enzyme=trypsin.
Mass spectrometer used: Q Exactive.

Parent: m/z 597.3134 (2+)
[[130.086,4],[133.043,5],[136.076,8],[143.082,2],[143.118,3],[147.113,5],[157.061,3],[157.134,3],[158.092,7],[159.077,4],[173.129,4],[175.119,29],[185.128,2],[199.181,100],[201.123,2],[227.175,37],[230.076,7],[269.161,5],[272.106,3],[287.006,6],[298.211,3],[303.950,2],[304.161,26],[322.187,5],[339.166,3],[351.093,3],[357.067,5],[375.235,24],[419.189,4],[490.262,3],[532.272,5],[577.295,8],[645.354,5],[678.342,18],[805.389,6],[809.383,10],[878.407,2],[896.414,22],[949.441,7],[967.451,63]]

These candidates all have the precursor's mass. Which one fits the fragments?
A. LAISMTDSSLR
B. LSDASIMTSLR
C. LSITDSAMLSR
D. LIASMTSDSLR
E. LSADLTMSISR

Chosen: D (LIASMTSDSLR). Matched b and y ions per candidate: 8 for A, 4 for B, 3 for C, 10 for D and 3 for E.

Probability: 0.99
Fragment assignments: 175.12: y1 +R, 375.24: y3 +SL, 490.26: y4 +D, 577.30: y5 +S, 678.34: y6 +T, 809.38: y7 +M, 896.41: y8 +S, 967.45: y9 +A, 227.18: b2 +LI, 298.21: b3 +A, 158.09: y1-NH3, 878.41: y8-H2O, 949.44: y9-H2O, 199.18: a2, 157.13: int IA-CO, 159.08: int AS, 173.13: int SL-CO, 185.13: int IA, 201.12: int SL
Probable co-eluting peptide: DNC[+57.0215]C[+57.0215]ILDER/2 at m/z 597.75, with 230.08: b2, 304.16: y2, 419.19: y3, 532.27: y4, 645.35: y5, 805.39: y6